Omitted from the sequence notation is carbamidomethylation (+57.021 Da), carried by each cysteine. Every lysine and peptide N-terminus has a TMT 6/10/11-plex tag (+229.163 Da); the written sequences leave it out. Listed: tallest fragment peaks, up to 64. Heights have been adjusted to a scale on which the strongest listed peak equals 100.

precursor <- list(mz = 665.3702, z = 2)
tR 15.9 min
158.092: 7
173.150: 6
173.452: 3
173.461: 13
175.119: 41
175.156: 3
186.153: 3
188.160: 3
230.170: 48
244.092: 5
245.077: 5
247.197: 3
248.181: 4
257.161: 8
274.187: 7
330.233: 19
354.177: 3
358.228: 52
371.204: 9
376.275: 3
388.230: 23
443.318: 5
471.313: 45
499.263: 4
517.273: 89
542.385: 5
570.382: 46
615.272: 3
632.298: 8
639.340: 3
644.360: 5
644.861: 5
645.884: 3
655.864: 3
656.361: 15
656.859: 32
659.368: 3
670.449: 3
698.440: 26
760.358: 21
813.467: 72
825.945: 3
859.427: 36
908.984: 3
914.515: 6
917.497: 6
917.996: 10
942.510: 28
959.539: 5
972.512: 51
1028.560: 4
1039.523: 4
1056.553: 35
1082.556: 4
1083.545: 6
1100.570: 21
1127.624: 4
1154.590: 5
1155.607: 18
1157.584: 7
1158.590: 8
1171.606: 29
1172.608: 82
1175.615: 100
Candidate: QLVQDENVR
Certainty: 99%
Next best: -
Theoretical neutral mass: 1328.7251 Da | Error: +0.5 ppm | Cleavages seen: 8 of 8 | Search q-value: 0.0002 | From protein: Phosphatidylglycerophosphatase and protein-tyrosine phosphatase 1 (PTPMT1, Q8WUK0) | Location: 58-66 | Observed mass: 1328.726 Da
Assignments: 175.119 is y1; 274.187 is y2; 388.230 is y3; 517.273 is y4; 632.298 is y5; 760.358 is y6; 859.427 is y7; 972.512 is y8; 358.228 is b1; 471.313 is b2; 570.382 is b3; 698.440 is b4; 813.467 is b5; 942.510 is b6; 1056.553 is b7; 158.092 is y1-17; 257.161 is y2-17; 371.204 is y3-17; 499.263 is y4-18; 615.272 is y5-17; 1039.523 is b7-17; 330.233 is a1; 443.318 is a2; 542.385 is a3; 670.449 is a4; 914.515 is a6; 1028.560 is a7; 656.361 is precursor-18^2; 656.859 is precursor-17^2; 244.092 is int(QD); 245.077 is int(DE); 230.170 is tag ion

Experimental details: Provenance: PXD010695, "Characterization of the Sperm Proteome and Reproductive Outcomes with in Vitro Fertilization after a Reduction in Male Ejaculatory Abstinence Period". The sample derives from Homo sapiens. Conditions of this sample: material: sperm from semen; clinical group: normal. The proteins were cleaved with trypsin. MS2 spectra: HCD, acquired on Orbitrap Fusion.